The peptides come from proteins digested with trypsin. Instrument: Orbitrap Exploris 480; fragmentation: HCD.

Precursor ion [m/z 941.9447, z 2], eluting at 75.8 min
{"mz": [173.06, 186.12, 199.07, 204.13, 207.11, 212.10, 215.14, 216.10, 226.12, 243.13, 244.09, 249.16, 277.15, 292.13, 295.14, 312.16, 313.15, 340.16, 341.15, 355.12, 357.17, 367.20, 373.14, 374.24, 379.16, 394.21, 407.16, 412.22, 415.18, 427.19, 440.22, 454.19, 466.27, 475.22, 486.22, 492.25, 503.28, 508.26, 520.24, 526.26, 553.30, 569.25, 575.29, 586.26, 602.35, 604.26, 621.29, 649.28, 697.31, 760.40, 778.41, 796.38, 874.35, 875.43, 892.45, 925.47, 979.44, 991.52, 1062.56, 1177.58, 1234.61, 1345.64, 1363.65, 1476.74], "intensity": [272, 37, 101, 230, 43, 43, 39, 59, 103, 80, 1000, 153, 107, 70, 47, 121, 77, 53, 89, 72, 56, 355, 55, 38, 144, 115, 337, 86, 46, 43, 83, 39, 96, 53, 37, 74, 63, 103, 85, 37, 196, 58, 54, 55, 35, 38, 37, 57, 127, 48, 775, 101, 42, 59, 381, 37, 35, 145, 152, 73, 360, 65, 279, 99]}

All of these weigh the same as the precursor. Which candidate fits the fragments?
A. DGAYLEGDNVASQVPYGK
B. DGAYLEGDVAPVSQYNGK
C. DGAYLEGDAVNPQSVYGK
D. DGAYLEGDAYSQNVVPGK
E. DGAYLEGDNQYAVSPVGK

(C)

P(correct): 0.99
Explained peaks: 204.13 [y2+]; 367.20 [y3+]; 466.27 [y4+]; 553.30 [y5+]; 778.41 [y7+]; 892.45 [y8+]; 991.52 [y9+]; 1062.56 [y10+]; 1177.58 [y11+]; 1234.61 [y12+]; 1363.65 [y13+]; 1476.74 [y14+]; 173.06 [b2+]; 244.09 [b3+]; 407.16 [b4+]; 520.24 [b5+]; 649.28 [b6+]; 186.12 [y2-H2O+]; 760.40 [y7-H2O+]; 875.43 [y8-NH3+]; 1345.64 [y13-H2O+]; 874.35 [b9-H2O+]; 216.10 [a3+]; 379.16 [a4+]; 492.25 [a5+]; 621.29 [a6+]; 212.10 [internal NP]; 215.14 [internal LE-CO]; 226.12 [internal PQ]; 243.13 [internal LE]; 249.16 [internal YL-CO]; 277.15 [internal YL]; 292.13 [internal GAY]; 295.14 [internal PQS-H2O]; 313.15 [internal PQS]; 340.16 [internal NPQ]; 373.14 [internal EGDA]; 415.18 [internal LEGD]; 427.19 [internal NPQS]